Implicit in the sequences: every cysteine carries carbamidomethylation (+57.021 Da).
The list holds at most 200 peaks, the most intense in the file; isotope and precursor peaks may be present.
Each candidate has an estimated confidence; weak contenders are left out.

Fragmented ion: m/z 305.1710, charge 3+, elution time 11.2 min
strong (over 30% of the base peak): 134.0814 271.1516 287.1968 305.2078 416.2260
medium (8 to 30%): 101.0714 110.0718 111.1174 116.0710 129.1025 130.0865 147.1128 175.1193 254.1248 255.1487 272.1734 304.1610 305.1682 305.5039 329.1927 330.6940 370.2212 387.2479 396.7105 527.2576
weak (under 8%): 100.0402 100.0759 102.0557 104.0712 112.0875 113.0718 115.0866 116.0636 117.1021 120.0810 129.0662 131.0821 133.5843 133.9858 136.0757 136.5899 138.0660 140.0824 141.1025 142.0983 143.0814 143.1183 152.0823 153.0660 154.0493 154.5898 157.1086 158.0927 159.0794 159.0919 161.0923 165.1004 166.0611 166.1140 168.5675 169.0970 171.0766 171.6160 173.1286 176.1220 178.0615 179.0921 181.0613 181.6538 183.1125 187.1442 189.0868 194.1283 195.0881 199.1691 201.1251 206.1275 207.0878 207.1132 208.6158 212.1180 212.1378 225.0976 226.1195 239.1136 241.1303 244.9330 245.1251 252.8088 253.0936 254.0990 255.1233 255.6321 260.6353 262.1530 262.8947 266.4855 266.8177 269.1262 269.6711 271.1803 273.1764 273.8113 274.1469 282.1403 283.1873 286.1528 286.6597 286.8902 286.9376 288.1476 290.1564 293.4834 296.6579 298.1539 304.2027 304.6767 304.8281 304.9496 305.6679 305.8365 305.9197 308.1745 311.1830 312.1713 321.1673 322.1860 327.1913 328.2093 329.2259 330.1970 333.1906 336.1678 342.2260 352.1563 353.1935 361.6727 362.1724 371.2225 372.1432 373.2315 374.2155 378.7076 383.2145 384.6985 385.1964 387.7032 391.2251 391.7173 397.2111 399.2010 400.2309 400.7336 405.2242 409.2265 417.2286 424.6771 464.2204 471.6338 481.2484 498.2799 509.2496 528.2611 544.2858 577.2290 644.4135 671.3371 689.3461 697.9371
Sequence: NRVQSGPR, 99%
Calculated monoisotopic mass: 912.4890 Da | Error: +2.4 ppm | Explained intensity: 29% | Bond coverage: 7 of 7 | Protein match: Malectin (MLEC, Q14165) | Position in protein: 252-259 | Neutral mass: 912.491 Da
Annotated peaks:
* 101.0714 = immonium Q
* 112.0875 = immonium R-NH3
* 136.5899 = y2^2
* 157.1086 = y1-H2O
* 158.0927 = y1-NH3
* 165.1004 = y3^2
* 175.1193 = y1
* 176.1220 = y1+i
* 208.6158 = y4^2
* 241.1303 = b4-NH3^2
* 254.1248 = b2-NH3
* 255.1487 = y2-NH3
* 271.1516 = b2
* 272.1734 = y2
* 273.1764 = y2+i
* 311.1830 = y3-H2O
* 312.1713 = y3-NH3
* 329.1927 = y3
* 330.1970 = y3+i
* 342.2260 = a3
* 353.1935 = b3-NH3
* 370.2212 = b3
* 371.2225 = b3+i
* 391.2251 = y7-H2O^2
* 391.7173 = y7-NH3^2
* 399.2010 = y4-NH3
* 400.2309 = y7^2
* 400.7336 = y7^2+i
* 416.2260 = y4
* 417.2286 = y4+i
* 481.2484 = b4-NH3
* 498.2799 = b4
* 527.2576 = y5-NH3
* 528.2611 = y5-NH3+i
* 544.2858 = y5

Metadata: Sample: Homo sapiens. Conditions of this sample: material: colorectal tissue, microdissected cells (FFPE); clinical group: adenoma. Protease: trypsin. Tandem mass spectra were obtained by HCD.